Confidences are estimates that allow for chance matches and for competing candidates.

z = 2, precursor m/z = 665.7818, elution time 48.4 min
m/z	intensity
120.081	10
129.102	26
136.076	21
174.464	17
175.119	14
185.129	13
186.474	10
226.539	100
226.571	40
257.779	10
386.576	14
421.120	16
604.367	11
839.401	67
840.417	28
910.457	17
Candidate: MEC[Carbamidomethyl]APAFDYAR
Confidence in the match: 0.90
Modifications: carbamidomethylation on C3
Theoretical neutral mass: 1329.5482 Da
Precursor mass error: +0.6 ppm
Bonds covered: 3 of 10
Order not shown by the fragments: M1-C3, P5-A10
Fragment ions: y7 = 839.401; imm. Y = 136.076; y8 = 910.457; b3 = 421.120; y1 = 175.119; imm. F = 120.081

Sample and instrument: The specimen is from Fomitopsis pinicola. Peptides were generated by digestion with trypsin. Recorded on Orbitrap Exploris 480.